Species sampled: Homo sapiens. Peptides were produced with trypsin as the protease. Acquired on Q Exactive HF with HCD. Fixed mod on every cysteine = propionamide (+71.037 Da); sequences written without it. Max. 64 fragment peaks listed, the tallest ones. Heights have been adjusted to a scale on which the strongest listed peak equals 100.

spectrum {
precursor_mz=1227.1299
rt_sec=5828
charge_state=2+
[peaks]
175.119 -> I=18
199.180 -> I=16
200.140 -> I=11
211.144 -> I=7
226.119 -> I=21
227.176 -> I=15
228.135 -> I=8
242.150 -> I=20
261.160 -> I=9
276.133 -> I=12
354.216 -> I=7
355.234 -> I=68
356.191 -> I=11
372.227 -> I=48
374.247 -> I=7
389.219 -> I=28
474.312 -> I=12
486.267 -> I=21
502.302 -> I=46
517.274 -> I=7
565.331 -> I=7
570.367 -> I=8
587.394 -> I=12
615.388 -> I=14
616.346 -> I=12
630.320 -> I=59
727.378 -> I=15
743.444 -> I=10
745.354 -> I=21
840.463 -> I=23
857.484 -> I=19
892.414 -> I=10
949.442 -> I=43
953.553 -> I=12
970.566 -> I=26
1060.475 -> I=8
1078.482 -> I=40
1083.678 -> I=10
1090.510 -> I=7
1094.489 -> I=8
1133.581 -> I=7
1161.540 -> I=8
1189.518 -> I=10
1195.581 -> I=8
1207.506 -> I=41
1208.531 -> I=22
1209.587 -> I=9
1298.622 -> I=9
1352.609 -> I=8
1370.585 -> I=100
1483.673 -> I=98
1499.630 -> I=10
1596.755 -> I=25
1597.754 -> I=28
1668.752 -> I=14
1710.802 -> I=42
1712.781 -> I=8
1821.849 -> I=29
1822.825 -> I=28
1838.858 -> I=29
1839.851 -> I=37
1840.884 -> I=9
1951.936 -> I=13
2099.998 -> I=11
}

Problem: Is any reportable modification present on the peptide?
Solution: The answer is no.

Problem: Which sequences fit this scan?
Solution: LLQFIQNIIYEEGFDGSNPQK
Confidence: 99%
Competing matches: none close

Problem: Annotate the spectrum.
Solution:
mz,ion
1370.585,y12+
1483.673,y13+
355.234,b3+
630.320,y6+
372.227,y3+
502.302,b4+
949.442,y9+
1710.802,y15+
1078.482,y10+
1839.851,y16+ isotope
1838.858,y16+
1821.849,y16-NH3+
1597.754,y14+ isotope
389.219,internal LQF
970.566,b8+
1596.755,y14+
840.463,b7-NH3+
745.354,y7+
486.267,y4+
226.119,internal PQ
242.150,internal LQ
857.484,b7+
199.180,a2+
227.176,b2+
615.388,b5+
1951.936,y17+
276.133,internal QF
953.553,b8-NH3+
587.394,a5+
356.191,internal IQN
200.140,internal NI-CO
892.414,y8+
743.444,b6+
1189.518,y11-H2O+
261.160,internal FI
1060.475,y10-H2O+
228.135,internal NI
354.216,y3-H2O+
517.274,internal QFIQ

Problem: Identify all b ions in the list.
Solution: b2, b3, b4, b5, b6, b7 and b8.

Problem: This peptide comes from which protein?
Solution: Elongator complex protein 4 (ELP4, Q96EB1), residues 227 to 247.

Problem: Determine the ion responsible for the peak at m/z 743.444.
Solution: The peak at m/z 743.444 is assigned to b6+, which represents the first 6 residues (LLQFIQ), charge 1+.